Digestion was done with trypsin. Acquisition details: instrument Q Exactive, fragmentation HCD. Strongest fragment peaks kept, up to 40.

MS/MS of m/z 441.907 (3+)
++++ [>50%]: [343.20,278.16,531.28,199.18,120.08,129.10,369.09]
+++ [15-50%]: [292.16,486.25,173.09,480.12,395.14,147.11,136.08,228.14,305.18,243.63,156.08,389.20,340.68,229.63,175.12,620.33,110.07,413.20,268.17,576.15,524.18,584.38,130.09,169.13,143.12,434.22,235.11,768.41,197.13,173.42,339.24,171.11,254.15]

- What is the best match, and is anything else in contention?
  TMRPPPLPEGTK 99%

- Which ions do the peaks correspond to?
  129.10 = y(1)-H2O | 130.09 = y(1)-NH3 | 147.11 = y(1) | 243.63 = b(4)^2 | 292.16 = b(5)^2 | 305.18 = y(3) | 340.68 = b(6)^2 | 389.20 = b(3) | 434.22 = y(4) | 486.25 = b(4) | 531.28 = y(5)

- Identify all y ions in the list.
  y1, y3, y4 and y5.

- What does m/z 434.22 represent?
  m/z 434.22 is due to y(4), that is, the last 4 residues (EGTK), charge 1+.

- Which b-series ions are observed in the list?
  b3, b4, b5 and b6.

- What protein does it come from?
  DNA-(apurinic or apyrimidinic site) endonuclease, chloroplastic (ARP, P45951), residues 263 to 274 (other genes whose proteins hold it: 3).